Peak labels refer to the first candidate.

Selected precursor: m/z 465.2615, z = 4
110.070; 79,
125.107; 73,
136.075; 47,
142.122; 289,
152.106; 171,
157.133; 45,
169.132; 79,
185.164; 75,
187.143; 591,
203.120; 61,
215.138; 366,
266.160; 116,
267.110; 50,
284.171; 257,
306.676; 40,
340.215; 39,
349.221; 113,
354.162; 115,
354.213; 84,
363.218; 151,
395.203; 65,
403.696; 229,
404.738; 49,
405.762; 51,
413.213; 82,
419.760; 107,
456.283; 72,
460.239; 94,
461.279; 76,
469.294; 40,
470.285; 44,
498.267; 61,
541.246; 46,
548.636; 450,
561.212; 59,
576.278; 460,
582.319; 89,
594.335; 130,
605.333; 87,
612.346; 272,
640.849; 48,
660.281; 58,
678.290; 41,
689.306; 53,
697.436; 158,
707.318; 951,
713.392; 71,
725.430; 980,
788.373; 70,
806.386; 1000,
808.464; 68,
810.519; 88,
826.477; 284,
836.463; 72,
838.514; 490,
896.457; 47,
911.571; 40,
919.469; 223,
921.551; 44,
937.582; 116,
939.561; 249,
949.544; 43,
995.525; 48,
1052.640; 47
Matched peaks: 284.171 [y2 +HK], 413.213 [y3 +E], 576.278 [y4 +Y], 707.318 [y5 +M], 354.162 [y5 2+], 806.386 [y6 +V], 403.696 [y6 2+], 919.469 [y7 +I], 460.239 [y7 2+], 548.636 [y14 3+], 582.319 [y15 3+ +T], 215.138 [b2 +LT], 826.477 [b8], 939.561 [b9 +L], 470.285 [b9 2+], 1052.640 [b10 +I], 266.160 [y2-H2O], 395.203 [y3-H2O], 689.306 [y5-H2O], 788.373 [y6-H2O], 808.464 [b8-H2O], 404.738 [b8-H2O 2+], 921.551 [b9-H2O], 461.279 [b9-H2O 2+], 187.143 [a2], 911.571 [a9], 267.110 [internal EH], 561.212 [internal MYEH], 612.346 [internal PRTLGS], 110.070 [Imm-H], 136.075 [Imm-Y]
Shortlist:
1) LTPRTLGSLIVMYEHK, probability 0.99
PTMs: none
Calculated mass: 1857.0182 Da
Precursor mass error: -0.7 ppm
Share of listed intensity explained: 62%
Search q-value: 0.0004
Residues the ladder does not order: P3-S8, H15-K16

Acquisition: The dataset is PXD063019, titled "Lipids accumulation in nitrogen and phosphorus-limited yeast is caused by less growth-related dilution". Species listed for the study: Yarrowia lipolytica and Rhodotorula toruloides. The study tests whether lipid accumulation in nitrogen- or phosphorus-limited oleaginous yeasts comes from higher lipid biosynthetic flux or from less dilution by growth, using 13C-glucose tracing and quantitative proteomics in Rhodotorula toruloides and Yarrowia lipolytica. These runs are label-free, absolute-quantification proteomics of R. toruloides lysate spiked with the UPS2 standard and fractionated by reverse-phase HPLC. Sample details: strain: IFO0880; material: cells; method: label-free data-dependent acquisition, Orbitrap Fusion Lumos. Cleaved with trypsin. Tandem mass spectra were obtained by HCD.